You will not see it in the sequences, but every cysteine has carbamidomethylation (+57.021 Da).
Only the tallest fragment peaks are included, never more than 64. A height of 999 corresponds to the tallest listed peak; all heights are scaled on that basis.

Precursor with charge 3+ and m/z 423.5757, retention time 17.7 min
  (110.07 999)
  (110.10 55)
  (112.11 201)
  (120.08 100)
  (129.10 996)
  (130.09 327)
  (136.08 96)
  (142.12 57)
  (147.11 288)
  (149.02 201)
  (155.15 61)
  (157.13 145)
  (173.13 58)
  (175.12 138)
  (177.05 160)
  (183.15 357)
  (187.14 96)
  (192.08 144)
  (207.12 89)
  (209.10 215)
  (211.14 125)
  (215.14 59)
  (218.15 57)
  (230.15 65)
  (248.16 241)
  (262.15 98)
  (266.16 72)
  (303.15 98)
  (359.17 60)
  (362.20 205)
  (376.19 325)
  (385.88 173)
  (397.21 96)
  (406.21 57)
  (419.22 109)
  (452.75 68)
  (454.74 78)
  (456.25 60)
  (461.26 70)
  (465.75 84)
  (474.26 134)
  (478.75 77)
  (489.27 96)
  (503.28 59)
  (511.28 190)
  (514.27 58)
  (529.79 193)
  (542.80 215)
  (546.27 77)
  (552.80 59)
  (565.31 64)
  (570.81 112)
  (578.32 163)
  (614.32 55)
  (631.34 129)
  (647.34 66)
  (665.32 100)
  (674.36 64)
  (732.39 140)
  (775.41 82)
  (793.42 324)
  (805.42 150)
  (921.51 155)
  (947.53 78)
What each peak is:
- 147.11: y1
- 248.16: y2
- 793.42: y6
- 397.21: y6(2+)
- 921.51: y7
- 461.26: y7(2+)
- 529.79: y8(2+)
- 565.31: y9(2+)
- 211.14: b2
- 511.28: b8(2+)
- 129.10: y1-18
- 130.09: y1-17
- 230.15: y2-18
- 456.25: y4-18
- 775.41: y6-18
- 452.75: y7-17(2+)
- 552.80: b9-18(2+)
- 112.11: a1
- 183.15: a2
- 209.10: AH internal
- 266.16: HK internal
- 546.27: YRPE internal
- 110.07: imm(H)
- 136.08: imm(Y)
Possible peptides:
  (+26.02)-LAHKYRPETK [85%]
PTMs: an acetaldehyde adduct on the N-terminus; Precursor error: +1.2 ppm; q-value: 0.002; From protein: Large ribosomal subunit protein eL8 (RPL7A, P62424); Species: Homo sapiens; Order taken from the database: Y5-E8

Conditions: The sample was prepared from Homo sapiens. Peptides were generated by digestion with trypsin. Which instrument and fragmentation? Orbitrap Exploris 240 and HCD.